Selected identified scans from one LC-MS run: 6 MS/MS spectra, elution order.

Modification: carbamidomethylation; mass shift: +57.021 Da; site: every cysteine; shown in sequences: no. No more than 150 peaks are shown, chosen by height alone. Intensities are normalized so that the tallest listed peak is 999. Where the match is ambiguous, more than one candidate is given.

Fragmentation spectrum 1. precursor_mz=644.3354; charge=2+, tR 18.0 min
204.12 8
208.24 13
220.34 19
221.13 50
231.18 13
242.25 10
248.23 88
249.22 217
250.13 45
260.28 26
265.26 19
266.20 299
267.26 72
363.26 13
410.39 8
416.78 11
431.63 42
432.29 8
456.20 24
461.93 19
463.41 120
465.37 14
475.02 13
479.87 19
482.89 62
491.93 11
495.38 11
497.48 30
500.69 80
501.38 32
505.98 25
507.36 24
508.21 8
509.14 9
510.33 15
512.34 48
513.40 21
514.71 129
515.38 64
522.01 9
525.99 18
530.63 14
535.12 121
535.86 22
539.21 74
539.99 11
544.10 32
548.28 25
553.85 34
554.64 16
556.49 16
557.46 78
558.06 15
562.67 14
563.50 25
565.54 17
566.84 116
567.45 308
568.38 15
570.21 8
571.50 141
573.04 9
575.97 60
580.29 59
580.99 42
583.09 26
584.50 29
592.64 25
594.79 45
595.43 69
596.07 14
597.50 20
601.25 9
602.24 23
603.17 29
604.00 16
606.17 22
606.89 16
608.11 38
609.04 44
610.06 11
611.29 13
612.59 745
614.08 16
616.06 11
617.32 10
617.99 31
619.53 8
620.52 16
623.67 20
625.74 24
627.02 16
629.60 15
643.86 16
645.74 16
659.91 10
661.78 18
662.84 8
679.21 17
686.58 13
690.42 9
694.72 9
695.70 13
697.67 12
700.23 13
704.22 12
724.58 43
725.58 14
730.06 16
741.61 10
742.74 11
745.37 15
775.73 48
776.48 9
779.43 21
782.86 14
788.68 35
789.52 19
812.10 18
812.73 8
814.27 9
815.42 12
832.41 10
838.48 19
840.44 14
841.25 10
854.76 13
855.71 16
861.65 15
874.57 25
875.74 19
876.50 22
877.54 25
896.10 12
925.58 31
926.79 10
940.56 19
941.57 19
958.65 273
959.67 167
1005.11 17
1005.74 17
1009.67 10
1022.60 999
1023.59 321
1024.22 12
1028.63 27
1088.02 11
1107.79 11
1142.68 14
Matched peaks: 260.28 y2; 584.50 y6; 925.58 y9; 463.41 y9++; 1022.60 y10; 575.97 y11++; 266.20 b2; 1028.63 b10; 514.71 b10++; 571.50 b11++; 567.45 y6-NH3; 248.23 b2-H2O; 249.22 b2-NH3; 568.38 y6-NH3 13C; 1023.59 y10 13C
Possible identities:
1) HQPHM[+15.9949]GAGPVIK | 99%

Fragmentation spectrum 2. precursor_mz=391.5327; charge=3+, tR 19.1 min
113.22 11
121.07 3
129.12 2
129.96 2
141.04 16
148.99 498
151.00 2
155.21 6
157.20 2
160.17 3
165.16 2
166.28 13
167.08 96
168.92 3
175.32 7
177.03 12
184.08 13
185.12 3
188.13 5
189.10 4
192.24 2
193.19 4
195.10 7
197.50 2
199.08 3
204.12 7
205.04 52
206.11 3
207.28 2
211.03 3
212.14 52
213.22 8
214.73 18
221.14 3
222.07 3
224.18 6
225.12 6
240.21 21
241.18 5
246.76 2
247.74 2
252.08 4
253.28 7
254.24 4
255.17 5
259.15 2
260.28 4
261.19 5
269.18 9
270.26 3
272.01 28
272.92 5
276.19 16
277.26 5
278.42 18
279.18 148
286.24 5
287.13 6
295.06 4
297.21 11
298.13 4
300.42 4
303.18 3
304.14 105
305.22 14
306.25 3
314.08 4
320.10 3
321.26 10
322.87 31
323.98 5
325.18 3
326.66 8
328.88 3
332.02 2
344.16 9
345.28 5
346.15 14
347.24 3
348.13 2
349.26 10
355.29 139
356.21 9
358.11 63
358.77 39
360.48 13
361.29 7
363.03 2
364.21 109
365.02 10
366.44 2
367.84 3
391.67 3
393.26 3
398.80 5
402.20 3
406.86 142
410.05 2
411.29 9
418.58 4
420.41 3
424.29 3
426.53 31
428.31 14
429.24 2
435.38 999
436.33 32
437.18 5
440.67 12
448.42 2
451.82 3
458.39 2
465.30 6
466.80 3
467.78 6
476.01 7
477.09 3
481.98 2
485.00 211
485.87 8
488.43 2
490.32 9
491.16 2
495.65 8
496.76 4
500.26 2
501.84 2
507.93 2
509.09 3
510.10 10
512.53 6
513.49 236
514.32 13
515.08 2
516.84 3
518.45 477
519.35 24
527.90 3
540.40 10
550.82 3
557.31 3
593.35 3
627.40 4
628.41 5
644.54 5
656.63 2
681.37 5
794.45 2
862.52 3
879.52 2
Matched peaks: 272.01 y2; 279.18 y4++; 322.87 y5++; 358.11 y6++; 406.86 y7++; 435.38 y8++; 485.00 y9++; 513.49 y10++; 205.04 b2; 304.14 b3; 364.21 b8-H2O++
Possible identities:
1) M[+15.9949]GVGPASERPR | 99%

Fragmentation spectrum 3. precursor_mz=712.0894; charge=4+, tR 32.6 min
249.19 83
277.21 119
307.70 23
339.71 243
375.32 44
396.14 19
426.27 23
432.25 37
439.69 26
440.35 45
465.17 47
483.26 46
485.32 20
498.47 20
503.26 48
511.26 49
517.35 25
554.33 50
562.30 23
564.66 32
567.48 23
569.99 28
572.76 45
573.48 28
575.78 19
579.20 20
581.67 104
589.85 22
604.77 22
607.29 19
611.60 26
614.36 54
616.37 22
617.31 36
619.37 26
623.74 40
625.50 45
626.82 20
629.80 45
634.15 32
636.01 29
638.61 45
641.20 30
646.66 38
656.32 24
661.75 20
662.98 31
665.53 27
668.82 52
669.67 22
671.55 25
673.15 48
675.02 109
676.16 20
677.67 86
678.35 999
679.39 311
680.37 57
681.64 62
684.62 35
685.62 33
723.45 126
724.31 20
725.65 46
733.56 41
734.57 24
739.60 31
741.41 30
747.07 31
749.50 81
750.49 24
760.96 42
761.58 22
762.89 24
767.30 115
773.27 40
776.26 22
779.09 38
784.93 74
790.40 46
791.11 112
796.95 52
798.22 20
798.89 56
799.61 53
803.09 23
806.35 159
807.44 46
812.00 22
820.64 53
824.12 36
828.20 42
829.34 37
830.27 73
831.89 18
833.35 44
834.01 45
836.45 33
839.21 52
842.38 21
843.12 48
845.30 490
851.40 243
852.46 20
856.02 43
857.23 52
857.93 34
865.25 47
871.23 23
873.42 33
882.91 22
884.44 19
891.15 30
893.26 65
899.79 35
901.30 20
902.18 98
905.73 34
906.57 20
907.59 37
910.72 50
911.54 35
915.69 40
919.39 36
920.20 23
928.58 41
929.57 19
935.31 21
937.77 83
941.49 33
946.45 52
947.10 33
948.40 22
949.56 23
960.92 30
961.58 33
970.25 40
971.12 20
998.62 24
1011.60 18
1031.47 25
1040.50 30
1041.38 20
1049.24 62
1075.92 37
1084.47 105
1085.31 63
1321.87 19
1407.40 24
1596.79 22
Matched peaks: 678.35 y5; 339.71 y5++; 806.35 y7; 907.59 y8; 675.02 y13++; 277.21 b2; 440.35 b3; 511.26 b4; 741.41 b6; 941.49 b8; 998.62 b9; 1596.79 b15; 1084.47 b22++; 723.45 b6-H2O; 249.19 a2; 749.50 y6 or b14++; 679.39 y5 13C; 724.31 b6-H2O 13C; 807.44 y7 13C
Possible identities:
1) IYYATESLGSGAHFVSPGTTGAPCM[+15.9949]VR | 98%

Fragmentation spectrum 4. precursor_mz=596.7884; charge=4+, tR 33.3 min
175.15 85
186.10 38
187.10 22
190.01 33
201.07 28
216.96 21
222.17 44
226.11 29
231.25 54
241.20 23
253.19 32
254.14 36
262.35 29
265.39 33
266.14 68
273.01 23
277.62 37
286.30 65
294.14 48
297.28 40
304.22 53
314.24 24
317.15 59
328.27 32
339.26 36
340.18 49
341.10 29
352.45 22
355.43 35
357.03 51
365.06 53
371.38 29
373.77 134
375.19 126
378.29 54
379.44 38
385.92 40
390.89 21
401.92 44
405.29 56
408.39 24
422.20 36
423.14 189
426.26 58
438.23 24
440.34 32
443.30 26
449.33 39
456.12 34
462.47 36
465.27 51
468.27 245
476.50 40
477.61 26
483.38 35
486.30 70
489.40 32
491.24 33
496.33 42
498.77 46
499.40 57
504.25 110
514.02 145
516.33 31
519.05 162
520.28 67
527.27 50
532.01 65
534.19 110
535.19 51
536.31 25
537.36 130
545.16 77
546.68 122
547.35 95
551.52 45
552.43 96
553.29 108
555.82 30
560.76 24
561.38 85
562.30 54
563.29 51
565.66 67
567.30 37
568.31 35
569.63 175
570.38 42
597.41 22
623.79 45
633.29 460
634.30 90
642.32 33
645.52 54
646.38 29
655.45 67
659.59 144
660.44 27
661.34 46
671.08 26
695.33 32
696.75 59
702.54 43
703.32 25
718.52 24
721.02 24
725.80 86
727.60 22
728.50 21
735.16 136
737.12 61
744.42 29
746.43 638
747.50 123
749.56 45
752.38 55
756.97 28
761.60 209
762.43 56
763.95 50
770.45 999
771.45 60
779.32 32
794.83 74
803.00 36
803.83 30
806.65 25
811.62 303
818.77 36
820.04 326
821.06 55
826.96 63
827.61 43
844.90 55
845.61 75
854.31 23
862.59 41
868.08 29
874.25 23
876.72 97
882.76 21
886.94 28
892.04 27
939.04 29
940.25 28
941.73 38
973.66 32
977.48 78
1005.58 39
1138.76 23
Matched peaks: 175.15 y1; 375.19 y3; 504.25 y4; 633.29 y5; 746.43 y6; 373.77 y6++; 423.14 y7++; 659.59 y12++; 534.19 b10++; 569.63 b11++; 735.16 b14++; 770.45 b15++; 820.04 b16++; 876.72 b17++; 725.80 b14-H2O++; 761.60 b15-H2O++; 747.50 y6 13C
Possible identities:
1) GM[+15.9949]VLHAAGQWAESNAVLEEAER | 98%

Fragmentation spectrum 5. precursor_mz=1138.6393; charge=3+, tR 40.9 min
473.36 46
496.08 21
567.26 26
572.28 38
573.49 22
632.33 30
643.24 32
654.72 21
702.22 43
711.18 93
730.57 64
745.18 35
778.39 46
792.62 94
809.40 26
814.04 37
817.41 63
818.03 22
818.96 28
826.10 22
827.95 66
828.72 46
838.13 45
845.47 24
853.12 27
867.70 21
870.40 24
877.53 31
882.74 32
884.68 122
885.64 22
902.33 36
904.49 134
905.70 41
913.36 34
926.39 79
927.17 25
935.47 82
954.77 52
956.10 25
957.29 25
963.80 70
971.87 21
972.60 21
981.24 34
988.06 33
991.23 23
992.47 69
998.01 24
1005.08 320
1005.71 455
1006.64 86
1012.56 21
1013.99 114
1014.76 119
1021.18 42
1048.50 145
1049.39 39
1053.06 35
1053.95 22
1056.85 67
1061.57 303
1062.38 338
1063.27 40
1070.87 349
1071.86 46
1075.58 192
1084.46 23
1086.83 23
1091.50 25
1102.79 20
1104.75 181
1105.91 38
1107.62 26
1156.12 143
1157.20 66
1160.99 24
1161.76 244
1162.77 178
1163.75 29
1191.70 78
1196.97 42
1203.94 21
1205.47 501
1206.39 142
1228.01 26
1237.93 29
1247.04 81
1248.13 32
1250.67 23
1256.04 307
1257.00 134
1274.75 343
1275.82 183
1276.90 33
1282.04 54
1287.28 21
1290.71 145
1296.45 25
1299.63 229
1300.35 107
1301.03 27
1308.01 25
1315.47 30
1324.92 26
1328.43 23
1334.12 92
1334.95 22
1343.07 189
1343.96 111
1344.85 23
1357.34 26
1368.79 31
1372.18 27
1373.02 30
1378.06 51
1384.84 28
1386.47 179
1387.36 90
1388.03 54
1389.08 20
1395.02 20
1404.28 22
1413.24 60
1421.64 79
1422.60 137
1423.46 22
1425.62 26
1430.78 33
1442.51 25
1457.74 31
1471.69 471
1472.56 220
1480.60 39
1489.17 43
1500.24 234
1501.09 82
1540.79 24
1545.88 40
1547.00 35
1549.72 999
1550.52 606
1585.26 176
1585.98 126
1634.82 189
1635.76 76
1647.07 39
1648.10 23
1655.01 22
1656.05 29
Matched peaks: 473.36 y5; 730.57 y8; 904.49 y10; 1005.71 y11; 1104.75 y12; 1161.76 y13; 1274.75 y14; 1388.03 y15; 1545.88 y17; 1647.07 y18; 711.18 b14++; 792.62 b15++; 1655.01 b16; 884.68 b17++; 935.47 b18++; 1013.99 b20++; 1070.87 b21++; 1156.12 b23++; 1205.47 b24++; 1256.04 b25++; 1299.63 b26++; 1343.07 b27++; 1386.47 b28++; 1471.69 b30++; 1500.24 b31++; 1549.72 b32++; 1634.82 b34++; 1005.08 b20-H2O++; 1247.04 b25-H2O++; 1585.26 b33++ or y33-NH3++; 1006.64 y11 13C; 1105.91 y12 13C; 1162.77 y13 13C; 1275.82 y14 13C; 1389.08 y15 13C; 1547.00 y17 13C; 1648.10 y18 13C
Possible identities:
1) VELLTAGTTARHGIYALTGTIIGVTSSSAVGVAVK | 99%

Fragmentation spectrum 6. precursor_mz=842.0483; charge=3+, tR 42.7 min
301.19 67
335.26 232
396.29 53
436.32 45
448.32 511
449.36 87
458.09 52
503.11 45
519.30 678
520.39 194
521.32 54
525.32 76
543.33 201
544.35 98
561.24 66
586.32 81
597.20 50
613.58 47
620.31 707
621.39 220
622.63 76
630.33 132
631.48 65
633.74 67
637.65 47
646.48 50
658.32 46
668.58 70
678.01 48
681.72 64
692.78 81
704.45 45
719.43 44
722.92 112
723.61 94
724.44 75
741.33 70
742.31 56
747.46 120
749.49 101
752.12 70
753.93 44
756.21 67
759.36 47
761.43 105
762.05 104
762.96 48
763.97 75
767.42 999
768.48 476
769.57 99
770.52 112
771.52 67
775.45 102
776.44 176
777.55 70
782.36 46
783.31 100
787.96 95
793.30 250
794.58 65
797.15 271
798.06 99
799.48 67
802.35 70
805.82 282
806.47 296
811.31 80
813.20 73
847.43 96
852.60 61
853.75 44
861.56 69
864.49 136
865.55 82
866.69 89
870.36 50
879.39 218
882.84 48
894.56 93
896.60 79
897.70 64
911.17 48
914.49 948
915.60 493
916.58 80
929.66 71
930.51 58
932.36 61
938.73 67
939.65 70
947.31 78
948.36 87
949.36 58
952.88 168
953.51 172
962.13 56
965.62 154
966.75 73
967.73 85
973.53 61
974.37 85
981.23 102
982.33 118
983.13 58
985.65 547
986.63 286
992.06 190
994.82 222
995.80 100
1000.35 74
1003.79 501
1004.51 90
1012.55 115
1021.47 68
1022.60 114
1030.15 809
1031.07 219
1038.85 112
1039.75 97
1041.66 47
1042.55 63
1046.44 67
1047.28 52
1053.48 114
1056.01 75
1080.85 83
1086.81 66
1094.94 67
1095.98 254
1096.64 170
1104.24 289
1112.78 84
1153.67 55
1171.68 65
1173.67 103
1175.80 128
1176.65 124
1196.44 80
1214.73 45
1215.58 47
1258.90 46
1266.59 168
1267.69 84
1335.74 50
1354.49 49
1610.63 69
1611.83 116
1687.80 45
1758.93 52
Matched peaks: 335.26 y2; 448.32 y3; 519.30 y4; 620.31 y5; 767.42 y6; 914.49 y7; 985.65 y8; 1171.68 y9; 586.32 y9++; 722.92 y12++; 866.69 y15++; 1112.78 y19++; 301.19 b3; 543.33 b5; 630.33 b6; 793.30 b7; 864.49 b8; 1266.59 b12; 770.52 b14++; 1610.63 b15; 805.82 b15++; 879.39 b16++; 952.88 b17++; 1003.79 b18++; 1038.85 b19++; 1095.98 b20++; 1175.80 b21++; 525.32 b5-H2O; 775.45 b7-H2O; 776.44 b7-NH3; 847.43 b8-NH3; 761.43 b14-H2O++; 1030.15 b19-H2O++; 948.36 y16++ or b9-NH3; 449.36 y3 13C; 520.39 y4 13C; 621.39 y5 13C; 631.48 b6 13C; 768.48 y6 13C; 777.55 b7-NH3 13C; 865.55 b8 13C; 915.60 y7 13C; 986.63 y8 13C; 1267.69 b12 13C
Possible identities:
1) SNVNQSYATDGESWAFFTALCR | 99%

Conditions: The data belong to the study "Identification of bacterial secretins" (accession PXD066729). Digested with trypsin. Which instrument and fragmentation? LTQ Orbitrap Elite and CID. Low-resolution MS/MS; allow 0.5 m/z on fragment masses.